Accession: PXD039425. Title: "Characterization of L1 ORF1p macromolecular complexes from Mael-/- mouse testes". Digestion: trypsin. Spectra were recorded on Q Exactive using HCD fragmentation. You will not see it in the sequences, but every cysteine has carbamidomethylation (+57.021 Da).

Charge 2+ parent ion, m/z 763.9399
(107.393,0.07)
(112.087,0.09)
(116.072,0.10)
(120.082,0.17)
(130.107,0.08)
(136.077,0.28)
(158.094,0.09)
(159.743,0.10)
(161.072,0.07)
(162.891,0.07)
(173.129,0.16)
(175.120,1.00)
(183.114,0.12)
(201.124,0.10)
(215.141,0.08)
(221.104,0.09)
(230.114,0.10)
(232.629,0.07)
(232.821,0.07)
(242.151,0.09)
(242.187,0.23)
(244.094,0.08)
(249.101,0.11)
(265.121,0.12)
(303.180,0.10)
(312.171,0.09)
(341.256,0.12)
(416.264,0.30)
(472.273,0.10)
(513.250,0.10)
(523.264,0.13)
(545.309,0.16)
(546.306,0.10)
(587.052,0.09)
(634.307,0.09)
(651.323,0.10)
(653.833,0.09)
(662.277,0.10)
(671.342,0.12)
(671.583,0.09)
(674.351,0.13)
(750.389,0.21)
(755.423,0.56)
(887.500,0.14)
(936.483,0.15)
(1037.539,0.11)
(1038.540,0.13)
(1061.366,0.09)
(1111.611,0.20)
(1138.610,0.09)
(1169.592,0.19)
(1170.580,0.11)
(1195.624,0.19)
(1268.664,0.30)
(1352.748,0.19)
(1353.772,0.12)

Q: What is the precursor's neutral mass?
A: M = (m/z − 1.00728) × 2 = 1525.865 Da.

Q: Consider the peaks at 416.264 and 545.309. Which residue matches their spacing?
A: Gap of 129.045 observed, consistent with residue mass 129.043 for glutamate (E).

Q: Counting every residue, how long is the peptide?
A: Residue count: 12.

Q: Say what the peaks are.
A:
y1 +R: 175.120
y2 +Q: 303.180
y3 +L: 416.264
y4 +E: 545.309
y5 +E: 674.351
y7^2 +LR: 472.273
b2 +LK: 242.187
b3 +V: 341.256
b9: 1111.611
b11 +LQ: 1352.748
y1-17: 158.094
y9-17: 1169.592
y10-17: 1268.664
precursor-17^2: 755.423
int LQ: 242.151
int NE: 244.094
imm R-17: 112.087

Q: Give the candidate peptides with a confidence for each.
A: LKVNELREELQR (confidence 99%)
Probably mixed in: VTQGTTSVVQSFNR, 2+, precursor 762.40. Ions: b2 201.124, y4 523.264, y5 651.323, y6 750.389, y9 1037.539